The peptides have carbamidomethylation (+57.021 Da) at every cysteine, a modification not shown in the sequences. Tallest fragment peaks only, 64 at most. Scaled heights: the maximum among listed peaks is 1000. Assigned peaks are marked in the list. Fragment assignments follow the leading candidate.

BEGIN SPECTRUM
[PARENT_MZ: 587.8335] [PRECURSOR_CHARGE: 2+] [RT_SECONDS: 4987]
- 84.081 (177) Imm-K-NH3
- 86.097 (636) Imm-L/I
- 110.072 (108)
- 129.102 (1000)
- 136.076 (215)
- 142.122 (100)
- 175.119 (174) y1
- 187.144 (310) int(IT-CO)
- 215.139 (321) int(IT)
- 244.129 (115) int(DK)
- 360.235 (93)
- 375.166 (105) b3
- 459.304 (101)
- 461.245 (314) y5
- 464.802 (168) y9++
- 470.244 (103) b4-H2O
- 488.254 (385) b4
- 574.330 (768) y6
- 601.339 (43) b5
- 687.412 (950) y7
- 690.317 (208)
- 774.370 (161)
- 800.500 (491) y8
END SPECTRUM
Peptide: MDKLIITGGAR, probability 99%
Modifications: none
Formula: C50H91N15O15S
Monoisotopic mass: 1173.6540 Da
Matched intensity: 72%
Backbone bonds with an ion: 6 of 10
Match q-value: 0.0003
Species: Pseudomonas putida
Stretches of unproven order: M1-D2, T7-A10

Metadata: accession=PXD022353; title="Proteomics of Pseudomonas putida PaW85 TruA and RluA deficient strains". organism=Pseudomonas putida KT2440. Sample conditions: strain: PaW85 (KT2440 isogenic); material: whole cells; genotype: wild type; medium: M9 glucose + casamino acids; time: mid-log phase. The sample was digested using trypsin. Instrument = LTQ Orbitrap XL.